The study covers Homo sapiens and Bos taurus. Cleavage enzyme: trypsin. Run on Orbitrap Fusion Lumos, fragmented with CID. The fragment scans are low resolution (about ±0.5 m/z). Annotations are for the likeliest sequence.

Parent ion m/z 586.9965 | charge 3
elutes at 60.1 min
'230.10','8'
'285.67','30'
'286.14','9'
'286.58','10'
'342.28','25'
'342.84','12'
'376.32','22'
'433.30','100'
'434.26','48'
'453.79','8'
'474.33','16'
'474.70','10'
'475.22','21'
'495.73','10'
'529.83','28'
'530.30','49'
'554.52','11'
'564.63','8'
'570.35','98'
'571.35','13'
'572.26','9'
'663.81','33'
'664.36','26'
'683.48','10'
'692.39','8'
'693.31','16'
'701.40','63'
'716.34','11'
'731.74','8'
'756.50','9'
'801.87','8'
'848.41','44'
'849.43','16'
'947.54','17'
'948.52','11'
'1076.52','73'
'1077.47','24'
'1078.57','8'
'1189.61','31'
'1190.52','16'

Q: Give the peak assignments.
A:
285.67,y3 2+
342.28,y4 2+
376.32,y1
433.30,y2
474.33,b6 2+
530.30,y7 2+
570.35,y3
571.35,y3 M+1
663.81,b9 2+
683.48,y4
692.39,b10 2+
701.40,b4
716.34,y10 2+
848.41,b5
849.43,b5 M+1
947.54,b6
948.52,b6 M+1
1076.52,b7
1077.47,b7 M+1
1189.61,b8
1190.52,b8 M+1

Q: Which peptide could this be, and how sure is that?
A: [+229.1629]-VQEDFVEIHGK[+229.1629]
Probability: 99%

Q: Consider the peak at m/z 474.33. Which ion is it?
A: m/z 474.33 is due to b6 2+, that is, the first 6 residues (VQEDFV), charge 2+.

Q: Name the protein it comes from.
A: Alpha-crystallin A chain (CRYAA, P02470, Bos taurus), residues 89 to 99.